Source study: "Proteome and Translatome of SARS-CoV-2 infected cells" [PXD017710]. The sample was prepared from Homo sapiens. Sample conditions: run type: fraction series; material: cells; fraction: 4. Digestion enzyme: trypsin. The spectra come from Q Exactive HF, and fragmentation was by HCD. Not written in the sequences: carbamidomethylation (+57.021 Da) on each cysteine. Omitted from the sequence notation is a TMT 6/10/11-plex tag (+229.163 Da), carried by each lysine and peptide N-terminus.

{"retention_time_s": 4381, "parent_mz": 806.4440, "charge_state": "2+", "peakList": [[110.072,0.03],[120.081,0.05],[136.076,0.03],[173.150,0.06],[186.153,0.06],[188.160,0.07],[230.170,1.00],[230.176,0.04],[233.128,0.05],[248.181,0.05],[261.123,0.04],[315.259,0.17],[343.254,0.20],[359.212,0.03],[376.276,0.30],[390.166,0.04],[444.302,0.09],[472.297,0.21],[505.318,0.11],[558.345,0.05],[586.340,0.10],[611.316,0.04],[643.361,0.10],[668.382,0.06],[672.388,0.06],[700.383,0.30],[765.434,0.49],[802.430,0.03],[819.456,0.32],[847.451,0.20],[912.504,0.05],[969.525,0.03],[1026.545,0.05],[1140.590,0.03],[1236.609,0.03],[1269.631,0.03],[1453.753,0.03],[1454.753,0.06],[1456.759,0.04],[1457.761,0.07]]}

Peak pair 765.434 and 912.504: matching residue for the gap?
A difference of 147.070 is observed; it matches phenylalanine (F), residue mass 147.068.

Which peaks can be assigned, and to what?
mz,ion
376.276,y1
505.318,y2
668.382,y3
765.434,y4
912.504,y5
969.525,y6
1026.545,y7
1140.590,y8
1269.631,y9
343.254,b1
472.297,b2
586.340,b3
643.361,b4
700.383,b5
847.451,b6
1236.609,b9
315.259,a1
444.302,a2
558.345,a3
672.388,a5
819.456,a6
233.128,int(PY-28)
261.123,int(PY)
390.166,int(PYE)
120.081,Imm-F
136.076,Imm-Y
230.170,whole tag

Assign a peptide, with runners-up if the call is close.
LENGGFPYEK
Conf.: confident

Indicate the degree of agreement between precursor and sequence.
The m/z calculates to 806.4428, so the error is +1.5 ppm.